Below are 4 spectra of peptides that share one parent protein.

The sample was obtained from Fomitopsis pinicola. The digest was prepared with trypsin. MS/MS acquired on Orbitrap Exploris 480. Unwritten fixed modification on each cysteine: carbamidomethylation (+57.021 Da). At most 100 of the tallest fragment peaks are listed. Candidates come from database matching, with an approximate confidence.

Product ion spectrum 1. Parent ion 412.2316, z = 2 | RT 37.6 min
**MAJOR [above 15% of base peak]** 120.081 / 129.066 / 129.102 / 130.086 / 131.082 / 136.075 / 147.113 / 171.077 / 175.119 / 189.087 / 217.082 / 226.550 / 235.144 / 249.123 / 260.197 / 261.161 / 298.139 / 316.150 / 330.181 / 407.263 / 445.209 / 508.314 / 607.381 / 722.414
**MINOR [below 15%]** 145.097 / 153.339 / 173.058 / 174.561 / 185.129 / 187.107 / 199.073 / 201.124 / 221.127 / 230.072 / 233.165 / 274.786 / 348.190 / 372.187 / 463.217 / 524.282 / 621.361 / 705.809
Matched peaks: y1+ at 147.113, y2+ at 260.197, y3+ at 407.263, y4+ at 508.314, y5+ at 607.381, y6+ at 722.414, b2+ at 217.082, b3+ at 316.150, y1-H2O+ at 129.102, y1-NH3+ at 130.086, b2-H2O+ at 199.073, b3-H2O+ at 298.139, a2+ at 189.087, int. VT at 201.124, int. TF-CO at 221.127, int. FI-CO at 233.165, int. TF at 249.123, int. FI at 261.161, int. VTF-H2O at 330.181, int. VTF at 348.190, int. DVTF at 463.217, immonium F at 120.081
Peptide: TDVTFIK
How sure: confident
Runners-up: n/a

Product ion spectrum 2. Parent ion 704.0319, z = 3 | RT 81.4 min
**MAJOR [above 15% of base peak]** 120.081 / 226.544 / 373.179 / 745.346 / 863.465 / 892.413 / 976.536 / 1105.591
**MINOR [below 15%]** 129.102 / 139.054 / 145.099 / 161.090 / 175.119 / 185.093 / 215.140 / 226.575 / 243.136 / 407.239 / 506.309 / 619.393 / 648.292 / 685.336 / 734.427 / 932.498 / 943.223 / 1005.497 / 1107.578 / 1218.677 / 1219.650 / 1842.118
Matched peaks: y1+ at 175.119, y5+ at 648.292, y6+ at 745.346, y6++ at 373.179, y7+ at 892.413, y8+ at 1005.497, b4+ at 407.239, b5+ at 506.309, b6+ at 619.393, b7+ at 734.427, b8+ at 863.465, b9+ at 976.536, b10+ at 1105.591, b11+ at 1218.677, int. EL-CO at 215.140, int. EL at 243.136, immonium F at 120.081
Peptide: AVVHVLDELEIFPNETER
How sure: confident
Runners-up: n/a

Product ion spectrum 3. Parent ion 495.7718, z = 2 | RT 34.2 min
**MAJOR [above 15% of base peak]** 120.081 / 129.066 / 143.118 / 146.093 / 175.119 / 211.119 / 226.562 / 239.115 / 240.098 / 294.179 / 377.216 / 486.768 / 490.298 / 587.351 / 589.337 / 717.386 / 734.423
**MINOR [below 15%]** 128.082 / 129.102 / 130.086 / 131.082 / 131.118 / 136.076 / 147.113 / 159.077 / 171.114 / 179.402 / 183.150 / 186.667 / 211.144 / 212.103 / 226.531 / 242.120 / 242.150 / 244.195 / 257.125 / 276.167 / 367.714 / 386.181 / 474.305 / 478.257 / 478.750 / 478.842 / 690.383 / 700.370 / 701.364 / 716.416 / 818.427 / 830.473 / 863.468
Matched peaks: y1+ at 175.119, y2+ at 276.167, y3+ at 377.216, y4+ at 490.298, y5+ at 587.351, y5++ at 294.179, y6+ at 734.423, y6++ at 367.714, b2+ at 257.125, y6-H2O+ at 716.416, y6-NH3+ at 717.386, b2-H2O+ at 239.115, b2-NH3+ at 240.098, b3-H2O+ at 386.181, p-H2O++ at 486.768, int. PL-CO at 183.150, int. PL at 211.144, immonium F at 120.081
Peptide: QQFPLTTR
How sure: confident
Runners-up: n/a

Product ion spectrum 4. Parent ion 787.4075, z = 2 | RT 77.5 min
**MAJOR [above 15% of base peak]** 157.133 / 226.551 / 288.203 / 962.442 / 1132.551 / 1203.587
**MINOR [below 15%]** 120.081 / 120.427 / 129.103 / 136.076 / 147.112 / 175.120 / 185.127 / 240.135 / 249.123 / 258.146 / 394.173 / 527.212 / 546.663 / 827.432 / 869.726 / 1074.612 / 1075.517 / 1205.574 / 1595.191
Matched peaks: y1+ at 175.120, y2+ at 288.203, y8+ at 962.442, y9+ at 1075.517, y10+ at 1132.551, y11+ at 1203.587, b3+ at 258.146, b3-H2O+ at 240.135, a2+ at 129.103
Peptide: VGTLAGISDDIEDLR
How sure: confident
Runners-up: n/a

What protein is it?
Vesicular-fusion protein SEC18 (FOMPIDRAFT_1037363, S8E611, Fomitopsis schrenkii).

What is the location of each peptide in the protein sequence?
QQFPLTTR (99-106), TDVTFIK (239-245), VGTLAGISDDIEDLR (516-530), AVVHVLDELEIFPNETER (730-747).

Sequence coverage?
The coverage comes to 48 of 807 residues, or 6%.